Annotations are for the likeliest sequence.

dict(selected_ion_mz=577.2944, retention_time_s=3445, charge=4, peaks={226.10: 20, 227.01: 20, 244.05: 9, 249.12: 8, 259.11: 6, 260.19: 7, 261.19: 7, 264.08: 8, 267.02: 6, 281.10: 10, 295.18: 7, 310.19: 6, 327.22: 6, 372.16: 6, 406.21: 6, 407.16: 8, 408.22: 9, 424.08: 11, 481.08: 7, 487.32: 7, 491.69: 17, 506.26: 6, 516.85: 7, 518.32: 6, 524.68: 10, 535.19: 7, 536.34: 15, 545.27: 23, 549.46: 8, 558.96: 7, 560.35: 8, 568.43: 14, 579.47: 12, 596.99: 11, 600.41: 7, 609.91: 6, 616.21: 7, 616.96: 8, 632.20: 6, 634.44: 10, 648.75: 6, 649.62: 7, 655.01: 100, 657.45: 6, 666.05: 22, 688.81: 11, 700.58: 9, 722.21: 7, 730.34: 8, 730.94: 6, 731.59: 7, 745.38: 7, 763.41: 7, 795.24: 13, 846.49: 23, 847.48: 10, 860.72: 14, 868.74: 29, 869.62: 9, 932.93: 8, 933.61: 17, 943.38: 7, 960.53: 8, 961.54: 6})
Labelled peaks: 260.19 y2 | 407.16 y3 | 506.26 y4 | 634.44 y5 | 846.49 y7 | 960.53 y8 | 666.05 y11²⁺ | 730.34 y12²⁺ | 795.24 y13²⁺ | 868.74 y14²⁺ | 579.47 y14³⁺ | 932.93 y15²⁺ | 655.01 y16³⁺ | 244.05 b2 | 226.10 b2-H2O | 327.22 b3-H2O | 545.27 b9²⁺ or y9²⁺ | 961.54 y8 iso1
Proposed peptide: ENTPEFEELEKNPDKVFLK - 99%
Theoretical neutral mass: 2305.1478 Da; Precursor error: +0.3 ppm; Intensity explained: 45%; Backbone bonds with an ion: 13 of 18; Precursor neutral mass: 2305.148 Da

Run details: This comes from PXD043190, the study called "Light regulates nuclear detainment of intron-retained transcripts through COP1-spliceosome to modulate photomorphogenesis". The biological material was derived from Arabidopsis thaliana. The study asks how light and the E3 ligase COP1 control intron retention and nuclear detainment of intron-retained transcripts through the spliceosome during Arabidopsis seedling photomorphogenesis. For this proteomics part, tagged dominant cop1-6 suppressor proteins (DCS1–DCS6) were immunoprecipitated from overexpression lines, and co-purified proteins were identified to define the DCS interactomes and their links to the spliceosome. Recorded for this sample: genotype: DCS5 overexpression (YFP tag); treatment: immunoprecipitation bait DCS5 (YFP tag). Proteins were digested with trypsin. Fragmentation: HCD; instrument: Orbitrap Fusion. Fragments were measured at unit resolution, so match them within 0.5 m/z.